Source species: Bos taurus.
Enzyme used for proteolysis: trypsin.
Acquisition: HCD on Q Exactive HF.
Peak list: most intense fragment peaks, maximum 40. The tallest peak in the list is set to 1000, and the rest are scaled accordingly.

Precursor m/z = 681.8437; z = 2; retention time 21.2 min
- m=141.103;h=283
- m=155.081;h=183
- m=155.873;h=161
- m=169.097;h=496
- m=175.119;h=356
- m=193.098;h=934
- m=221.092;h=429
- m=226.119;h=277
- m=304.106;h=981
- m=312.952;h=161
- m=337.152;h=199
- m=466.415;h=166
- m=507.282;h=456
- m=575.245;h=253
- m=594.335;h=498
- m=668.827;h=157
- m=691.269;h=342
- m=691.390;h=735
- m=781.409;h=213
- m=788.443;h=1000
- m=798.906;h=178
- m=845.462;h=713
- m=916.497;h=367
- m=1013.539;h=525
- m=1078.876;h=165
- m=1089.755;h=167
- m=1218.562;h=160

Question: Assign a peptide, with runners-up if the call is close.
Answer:
- GYEPAGPPPPPQR (99%)

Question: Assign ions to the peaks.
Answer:
141.103  int(PA-CO)
155.081  int(GP)
169.097  int(PA)
175.119  y1
193.098  a2
221.092  b2
226.119  int(PQ)
507.282  y10^2
575.245  b6
594.335  y5
691.390  y6
788.443  y7
845.462  y8
916.497  y9